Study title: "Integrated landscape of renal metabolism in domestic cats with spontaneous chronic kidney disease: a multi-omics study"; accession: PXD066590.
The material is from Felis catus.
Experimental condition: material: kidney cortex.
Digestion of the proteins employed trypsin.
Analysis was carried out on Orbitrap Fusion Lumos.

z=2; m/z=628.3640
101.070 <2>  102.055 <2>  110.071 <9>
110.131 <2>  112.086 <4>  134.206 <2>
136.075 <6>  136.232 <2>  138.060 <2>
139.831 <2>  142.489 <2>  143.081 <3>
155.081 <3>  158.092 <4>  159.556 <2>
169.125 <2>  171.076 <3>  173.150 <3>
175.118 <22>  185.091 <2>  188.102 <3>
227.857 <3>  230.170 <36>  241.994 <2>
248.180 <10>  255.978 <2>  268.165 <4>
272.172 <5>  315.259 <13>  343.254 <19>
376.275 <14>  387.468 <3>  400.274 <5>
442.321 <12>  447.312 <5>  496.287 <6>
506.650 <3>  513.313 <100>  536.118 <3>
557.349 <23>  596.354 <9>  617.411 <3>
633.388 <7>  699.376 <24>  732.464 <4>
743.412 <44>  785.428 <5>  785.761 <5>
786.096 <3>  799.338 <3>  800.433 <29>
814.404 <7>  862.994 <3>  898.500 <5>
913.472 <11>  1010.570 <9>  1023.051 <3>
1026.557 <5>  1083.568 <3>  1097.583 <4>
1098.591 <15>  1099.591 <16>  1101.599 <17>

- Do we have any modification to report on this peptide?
  Yes. The peptide carries the following: a TMT 6/10/11-plex tag on the N-terminus.

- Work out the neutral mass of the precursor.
  It comes to 1254.713 Da, via (m/z − 1.00728) × 2.

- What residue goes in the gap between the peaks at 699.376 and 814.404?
  Observed difference: 115.028. Matching residue: aspartate (D). Residue mass: 115.027.

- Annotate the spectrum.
  175.118 -> y1 +R, 513.313 -> y5, 699.376 -> y7 +AD, 814.404 -> y8 +D, 913.472 -> y9 +V, 343.254 -> b1 +[+229.1629]-L, 442.321 -> b2 +V, 557.349 -> b3 +D, 743.412 -> b5 +AD, 800.433 -> b6 +G, 1010.570 -> b8 +PL, 158.092 -> y1-NH3, 496.287 -> y5-NH3, 315.259 -> a1, 155.081 -> int. GP, 268.165 -> int. GPL, 112.086 -> imm R-NH3, 230.170 -> cleaved tag

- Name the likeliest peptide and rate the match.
  1. [+229.1629]-LVDADGPLAR	secure, 99%

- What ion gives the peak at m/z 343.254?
  The identity of the m/z 343.254 peak is b1: the first residue (L), charge 1+.

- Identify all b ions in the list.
  b1, b2, b3, b5, b6 and b8.

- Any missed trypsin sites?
  Zero missed sites.

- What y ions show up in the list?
  y1, y5, y7, y8 and y9.